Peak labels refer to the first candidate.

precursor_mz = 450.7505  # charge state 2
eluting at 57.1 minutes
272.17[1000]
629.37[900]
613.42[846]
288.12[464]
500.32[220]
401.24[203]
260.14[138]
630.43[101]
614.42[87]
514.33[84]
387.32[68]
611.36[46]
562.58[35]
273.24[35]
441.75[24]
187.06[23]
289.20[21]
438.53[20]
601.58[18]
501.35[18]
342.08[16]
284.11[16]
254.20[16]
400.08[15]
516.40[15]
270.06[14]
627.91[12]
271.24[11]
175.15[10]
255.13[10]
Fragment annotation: y1 +R = 175.15, y2 +P = 272.17, y3 +D = 387.32, y4 +L = 500.32, y5 +L = 613.42, b2 +TW = 288.12, b3 +L = 401.24, b4 +L = 514.33, b5 +D = 629.37, b5-18 = 611.36, a2 = 260.14, p-18^2 = 441.75, y4 M+1 = 501.35, y5 M+1 = 614.42, b5 M+1 = 630.43
Peptide matches:
* TWLLDPR (secure, 99%)
Formula: C42H65N11O11
Monoisotopic mass: 899.4865 Da
Precursor error: -0.1 ppm
Share of listed intensity explained: 94%
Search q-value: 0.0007
Observed mass: 899.486 Da
Order taken from the database: T1-W2

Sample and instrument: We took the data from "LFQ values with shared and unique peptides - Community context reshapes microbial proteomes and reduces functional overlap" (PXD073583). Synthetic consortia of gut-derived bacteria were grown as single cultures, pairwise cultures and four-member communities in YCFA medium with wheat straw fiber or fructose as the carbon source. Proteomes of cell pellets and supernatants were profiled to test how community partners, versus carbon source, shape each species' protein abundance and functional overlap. Sample conditions: medium: YCFA medium. Protein cleavage by trypsin. How were the ions fragmented? By CID. The fragment scans are low resolution (about ±0.5 m/z).